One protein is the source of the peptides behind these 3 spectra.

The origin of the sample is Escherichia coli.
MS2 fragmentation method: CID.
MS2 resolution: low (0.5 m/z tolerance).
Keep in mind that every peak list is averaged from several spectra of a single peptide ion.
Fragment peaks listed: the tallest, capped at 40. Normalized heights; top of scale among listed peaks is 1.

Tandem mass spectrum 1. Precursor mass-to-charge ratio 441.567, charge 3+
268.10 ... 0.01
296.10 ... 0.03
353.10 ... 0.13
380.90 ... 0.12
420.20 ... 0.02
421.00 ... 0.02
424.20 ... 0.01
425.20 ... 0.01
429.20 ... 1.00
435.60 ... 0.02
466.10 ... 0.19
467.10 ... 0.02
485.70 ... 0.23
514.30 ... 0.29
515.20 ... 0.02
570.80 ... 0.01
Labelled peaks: {"b3": 296.10, "b4": 353.10, "y6++ or y10+++": 380.90, "y7-H2O++": 420.20, "y7++": 429.20, "b5": 466.10, "b5 isotope": 467.10, "y8++": 485.70, "y9++": 514.30}
Call: E[-18.0106]ALGLPHSDVFR, probability 99%

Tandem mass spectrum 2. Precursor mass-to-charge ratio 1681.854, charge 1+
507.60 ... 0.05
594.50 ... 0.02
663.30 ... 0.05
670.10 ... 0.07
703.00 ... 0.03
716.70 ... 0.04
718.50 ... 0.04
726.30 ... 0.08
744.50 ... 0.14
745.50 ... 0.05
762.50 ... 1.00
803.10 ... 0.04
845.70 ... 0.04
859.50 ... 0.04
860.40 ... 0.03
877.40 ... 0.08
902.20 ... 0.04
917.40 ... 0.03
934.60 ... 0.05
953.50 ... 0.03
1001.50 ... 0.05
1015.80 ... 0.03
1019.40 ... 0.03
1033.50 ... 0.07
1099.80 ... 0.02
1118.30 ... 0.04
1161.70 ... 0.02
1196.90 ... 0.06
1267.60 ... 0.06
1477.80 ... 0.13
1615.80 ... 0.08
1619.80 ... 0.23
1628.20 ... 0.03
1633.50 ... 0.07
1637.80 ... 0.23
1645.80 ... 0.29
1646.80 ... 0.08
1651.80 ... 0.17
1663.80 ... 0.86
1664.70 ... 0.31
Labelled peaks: {"y8-H2O": 744.50, "y8-H2O isotope": 745.50, "y8": 762.50, "y9": 877.40, "b10-H2O": 1001.50, "y11": 1033.50, "y13": 1267.60, "y15": 1477.80, "p-H2O": 1663.80}
Call: GFPLAYVGDVVGTGSSR, probability 99%

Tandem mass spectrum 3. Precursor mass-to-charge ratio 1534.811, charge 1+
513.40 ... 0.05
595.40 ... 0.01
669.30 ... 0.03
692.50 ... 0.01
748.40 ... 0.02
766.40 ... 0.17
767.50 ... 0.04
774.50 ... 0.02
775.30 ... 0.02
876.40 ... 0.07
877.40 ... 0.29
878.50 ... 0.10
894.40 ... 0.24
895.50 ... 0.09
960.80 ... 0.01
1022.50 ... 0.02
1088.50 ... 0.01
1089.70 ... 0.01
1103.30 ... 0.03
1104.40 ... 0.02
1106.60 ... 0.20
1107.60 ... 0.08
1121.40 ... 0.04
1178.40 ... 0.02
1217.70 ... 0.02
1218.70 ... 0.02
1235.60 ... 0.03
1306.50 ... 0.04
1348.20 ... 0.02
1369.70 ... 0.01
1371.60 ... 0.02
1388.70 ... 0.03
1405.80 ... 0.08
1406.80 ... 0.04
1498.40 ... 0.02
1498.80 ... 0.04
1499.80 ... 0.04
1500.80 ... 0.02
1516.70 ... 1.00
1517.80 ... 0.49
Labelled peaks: {"y7": 669.30, "y8": 766.40, "y8 isotope": 767.50, "y9-NH3": 877.40, "y9-NH3 isotope": 878.50, "y9": 894.40, "y9 isotope": 895.50, "y11": 1106.60, "y11 isotope": 1107.60, "y12": 1235.60, "y14": 1405.80, "y14 isotope": 1406.80, "p-H2O": 1516.70}
Call: EGIEPDQPGVVGPIK, probability 99%

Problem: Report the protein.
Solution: Aconitate hydratase B (acnB, P36683).

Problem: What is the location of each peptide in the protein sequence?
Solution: EGIEPDQPGVVGPIK (207-221), GFPLAYVGDVVGTGSSR (230-246), EALGLPHSDVFR (359-370).

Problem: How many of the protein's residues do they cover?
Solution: Coverage: 44 of 865 residues, 5%.